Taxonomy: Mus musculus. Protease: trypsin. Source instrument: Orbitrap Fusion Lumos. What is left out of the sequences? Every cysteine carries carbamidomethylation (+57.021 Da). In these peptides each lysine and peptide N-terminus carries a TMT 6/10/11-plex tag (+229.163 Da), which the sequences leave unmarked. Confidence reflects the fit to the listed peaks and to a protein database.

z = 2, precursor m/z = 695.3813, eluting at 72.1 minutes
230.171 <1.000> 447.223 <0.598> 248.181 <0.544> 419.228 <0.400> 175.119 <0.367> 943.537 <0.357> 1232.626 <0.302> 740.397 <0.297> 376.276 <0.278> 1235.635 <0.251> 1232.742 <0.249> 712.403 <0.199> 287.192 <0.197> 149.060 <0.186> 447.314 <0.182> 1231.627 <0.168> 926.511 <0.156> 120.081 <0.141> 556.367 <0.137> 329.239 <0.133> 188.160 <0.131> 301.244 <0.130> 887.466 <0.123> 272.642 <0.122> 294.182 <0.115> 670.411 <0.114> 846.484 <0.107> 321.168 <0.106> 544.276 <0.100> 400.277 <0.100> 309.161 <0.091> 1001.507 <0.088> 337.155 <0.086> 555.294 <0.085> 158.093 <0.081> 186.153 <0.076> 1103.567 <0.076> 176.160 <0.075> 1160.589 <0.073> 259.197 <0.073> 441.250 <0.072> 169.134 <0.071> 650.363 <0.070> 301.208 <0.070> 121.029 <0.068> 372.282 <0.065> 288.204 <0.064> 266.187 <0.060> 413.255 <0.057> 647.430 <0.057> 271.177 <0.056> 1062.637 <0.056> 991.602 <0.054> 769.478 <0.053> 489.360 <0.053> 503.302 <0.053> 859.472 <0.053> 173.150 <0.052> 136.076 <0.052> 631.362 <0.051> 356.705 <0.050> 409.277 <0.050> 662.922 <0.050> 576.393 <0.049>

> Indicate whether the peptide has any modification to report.
Modifications to report: none.

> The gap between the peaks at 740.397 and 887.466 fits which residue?
Gap: 147.069 | Match: phenylalanine (F) | Residue mass: 147.068

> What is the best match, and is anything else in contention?
GCPPVFNTLR [0.99]

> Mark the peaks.
tag ion at 230.17; b2 at 447.22; a2 at 419.23; y1 at 175.12; y8 at 943.54; b5 at 740.40; a5 at 712.40; b1 at 287.19; y8-NH3 at 926.51; immonium F at 120.08; b6 at 887.47; int. PPV at 294.18; y7 at 846.48; b3 at 544.28; b7 at 1001.51; int. PPVFN at 555.29; y1-NH3 at 158.09; y9 at 1103.57; a1 at 259.20; int. PPVF at 441.25; y5 at 650.36; y2 at 288.20; y2-NH3 at 271.18; a6 at 859.47